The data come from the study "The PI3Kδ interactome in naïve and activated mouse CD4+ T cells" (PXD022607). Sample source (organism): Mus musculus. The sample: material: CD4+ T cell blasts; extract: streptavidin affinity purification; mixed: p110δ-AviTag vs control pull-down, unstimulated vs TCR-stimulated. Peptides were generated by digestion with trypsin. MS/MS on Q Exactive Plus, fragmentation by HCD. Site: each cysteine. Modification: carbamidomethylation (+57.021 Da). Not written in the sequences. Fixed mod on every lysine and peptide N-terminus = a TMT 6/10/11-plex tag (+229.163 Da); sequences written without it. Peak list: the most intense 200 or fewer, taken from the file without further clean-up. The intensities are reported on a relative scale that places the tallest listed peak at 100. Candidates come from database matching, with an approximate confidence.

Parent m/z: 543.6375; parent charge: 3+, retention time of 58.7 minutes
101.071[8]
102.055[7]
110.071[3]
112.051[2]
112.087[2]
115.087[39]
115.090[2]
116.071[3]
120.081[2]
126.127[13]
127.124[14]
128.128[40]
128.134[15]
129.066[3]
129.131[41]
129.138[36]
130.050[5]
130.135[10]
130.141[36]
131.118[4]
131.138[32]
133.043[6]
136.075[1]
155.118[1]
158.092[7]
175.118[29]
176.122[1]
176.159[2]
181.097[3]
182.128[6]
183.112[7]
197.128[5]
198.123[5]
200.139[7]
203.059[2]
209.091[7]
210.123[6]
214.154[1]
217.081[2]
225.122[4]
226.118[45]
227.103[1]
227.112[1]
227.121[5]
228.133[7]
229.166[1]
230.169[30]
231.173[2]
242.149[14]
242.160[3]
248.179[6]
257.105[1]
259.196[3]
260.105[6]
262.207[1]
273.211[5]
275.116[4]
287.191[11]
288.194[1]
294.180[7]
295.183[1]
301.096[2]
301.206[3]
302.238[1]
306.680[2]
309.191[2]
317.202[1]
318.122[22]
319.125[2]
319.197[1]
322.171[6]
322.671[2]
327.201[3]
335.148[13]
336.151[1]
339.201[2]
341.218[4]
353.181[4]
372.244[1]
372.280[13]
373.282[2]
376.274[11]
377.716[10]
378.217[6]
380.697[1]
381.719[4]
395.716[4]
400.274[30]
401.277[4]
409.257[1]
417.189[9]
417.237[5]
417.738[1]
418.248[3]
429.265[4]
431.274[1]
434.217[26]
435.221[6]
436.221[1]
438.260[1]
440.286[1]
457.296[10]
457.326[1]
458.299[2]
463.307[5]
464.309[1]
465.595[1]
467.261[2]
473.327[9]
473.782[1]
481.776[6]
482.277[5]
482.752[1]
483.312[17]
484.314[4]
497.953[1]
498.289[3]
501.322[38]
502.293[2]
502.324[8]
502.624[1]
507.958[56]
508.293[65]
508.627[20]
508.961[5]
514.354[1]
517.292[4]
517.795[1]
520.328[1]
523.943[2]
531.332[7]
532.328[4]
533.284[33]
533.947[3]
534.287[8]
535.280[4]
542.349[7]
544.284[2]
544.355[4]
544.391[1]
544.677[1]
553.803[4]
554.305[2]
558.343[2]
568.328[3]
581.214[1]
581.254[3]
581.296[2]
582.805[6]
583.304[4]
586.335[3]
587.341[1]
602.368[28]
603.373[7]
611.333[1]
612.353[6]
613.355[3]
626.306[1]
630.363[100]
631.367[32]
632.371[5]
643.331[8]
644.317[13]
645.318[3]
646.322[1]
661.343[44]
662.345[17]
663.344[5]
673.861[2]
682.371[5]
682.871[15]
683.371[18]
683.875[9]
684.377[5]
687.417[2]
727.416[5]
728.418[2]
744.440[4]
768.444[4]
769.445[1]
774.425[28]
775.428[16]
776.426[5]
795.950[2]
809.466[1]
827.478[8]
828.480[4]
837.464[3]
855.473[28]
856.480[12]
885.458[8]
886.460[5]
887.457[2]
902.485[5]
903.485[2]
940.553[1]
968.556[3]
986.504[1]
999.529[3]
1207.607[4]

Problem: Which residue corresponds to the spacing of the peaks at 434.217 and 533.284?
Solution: The spacing of 99.067 matches valine (V), whose residue mass is 99.068.

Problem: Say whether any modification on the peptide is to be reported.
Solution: Negative.

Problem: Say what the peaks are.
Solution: 101.071: imm(Q), 102.055: imm(E), 112.087: imm(R-NH3), 126.127: reporter ion, 127.124: reporter ion, 128.128: reporter ion, 128.134: reporter ion, 129.131: reporter ion, 129.138: reporter ion, 130.135: reporter ion, 130.141: reporter ion, 131.138: reporter ion, 133.043: imm(C(cam)), 158.092: y1-NH3+, 175.118: y1+, 176.122: y1+ M+1, 198.123: internal PQ-CO, 200.139: internal QV-CO, 209.091: internal EP-H2O, 214.154: internal QI-CO, 226.118: internal PQ, 227.103: internal EP, 227.121: internal PQ M+1, 228.133: internal QV, 230.169: whole tag, 231.173: whole tag M+1, 242.149: internal QI, 259.196: a1+, 260.105: internal VC, 287.191: b1+, 288.194: b1+ M+1, 318.122: y2-NH3+, 319.125: y2-NH3+ M+1, 327.201: internal QVV, 335.148: y2+, 336.151: y2+ M+1, 339.201: internal PQI, 341.218: internal IQV, 372.280: a2+, 373.282: a2+ M+1, 400.274: b2+, 401.277: b2+ M+1, 417.189: y3-NH3+, 434.217: y3+, 435.221: y3+ M+1, 436.221: y3+ M+2, 440.286: internal IQVV, 467.261: internal PQIQ, 473.327: a3+, 483.312: b3-H2O+, 484.314: b3-H2O+ M+1, 501.322: b3+, 502.324: b3+ M+1, 533.284: y4+, 534.287: y4+ M+1, 602.368: a4+, 603.373: a4+ M+1, 612.353: b4-H2O+, 613.355: b4-H2O+ M+1, 630.363: b4+, 631.367: b4+ M+1, 632.371: b4+ M+2, 644.317: y5-NH3+, 645.318: y5-NH3+ M+1, 646.322: y5-NH3+ M+2, 661.343: y5+, 662.345: y5+ M+1, 663.344: y5+ M+2, 727.416: b5+, 728.418: b5+ M+1, 774.425: y6+, 775.428: y6+ M+1, 776.426: y6+ M+2, 827.478: a6+, 828.480: a6+ M+1, 837.464: b6-H2O+, 855.473: b6+, 856.480: b6+ M+1, 885.458: y7-NH3+, 886.460: y7-NH3+ M+1, 887.457: y7-NH3+ M+2, 902.485: y7+, 903.485: y7+ M+1, 968.556: b7+, 999.529: y8+

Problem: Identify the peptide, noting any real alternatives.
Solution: GLTEPQIQVVCR (0.99)

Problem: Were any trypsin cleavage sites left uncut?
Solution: No site was missed.

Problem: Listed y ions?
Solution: y1, y2, y3, y4, y5, y6, y7 and y8.